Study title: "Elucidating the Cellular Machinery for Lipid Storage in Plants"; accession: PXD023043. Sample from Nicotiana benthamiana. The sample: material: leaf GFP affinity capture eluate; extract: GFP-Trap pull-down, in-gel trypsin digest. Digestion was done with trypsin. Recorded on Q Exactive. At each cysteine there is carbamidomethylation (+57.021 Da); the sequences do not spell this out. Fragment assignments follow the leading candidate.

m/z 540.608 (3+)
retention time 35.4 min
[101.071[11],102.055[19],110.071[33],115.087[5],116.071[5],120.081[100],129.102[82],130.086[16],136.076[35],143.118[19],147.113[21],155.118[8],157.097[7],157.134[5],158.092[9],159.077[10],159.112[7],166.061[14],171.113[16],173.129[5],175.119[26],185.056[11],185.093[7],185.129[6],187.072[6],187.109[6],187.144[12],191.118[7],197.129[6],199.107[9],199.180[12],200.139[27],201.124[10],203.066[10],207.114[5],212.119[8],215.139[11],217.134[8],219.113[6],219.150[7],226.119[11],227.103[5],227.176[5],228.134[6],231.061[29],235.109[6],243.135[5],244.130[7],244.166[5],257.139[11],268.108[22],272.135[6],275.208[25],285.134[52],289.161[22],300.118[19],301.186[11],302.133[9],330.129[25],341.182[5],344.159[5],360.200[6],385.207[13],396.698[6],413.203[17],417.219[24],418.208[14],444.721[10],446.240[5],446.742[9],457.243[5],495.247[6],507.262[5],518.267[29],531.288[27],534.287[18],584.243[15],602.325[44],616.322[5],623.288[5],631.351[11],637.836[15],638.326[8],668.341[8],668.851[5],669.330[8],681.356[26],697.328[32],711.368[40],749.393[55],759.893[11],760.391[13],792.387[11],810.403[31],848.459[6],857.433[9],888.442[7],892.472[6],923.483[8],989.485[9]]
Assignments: 147.113 = y1 +K | 275.208 = y2 +K | 534.287 = y5 +GSD | 681.356 = y6 +F | 341.182 = y6++ | 923.483 = y8 +IE | 668.341 = y12++ | 285.134 = b2 +FH | 235.109 = b4++ +PS | 584.243 = b5 +D | 697.328 = b6 +I | 129.102 = y1-H2O | 130.086 = y1-NH3 | 187.109 = y3-NH3++ | 792.387 = y7-H2O | 257.139 = a2 | 669.330 = a6 | 810.403 = prec++ | 300.118 = PSD internal | 413.203 = PSDI internal | 102.055 = immonium E | 110.071 = immonium H | 120.081 = immonium F
Candidate peptides: {"FHPSDIIEFGSDKK": "almost certain"}
Elemental formula: C74H110N18O23; Theoretical neutral mass: 1618.7991 Da; Explained intensity: 38%; Backbone bonds with an ion: 8 of 13; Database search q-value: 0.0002; Observed mass: 1618.802 Da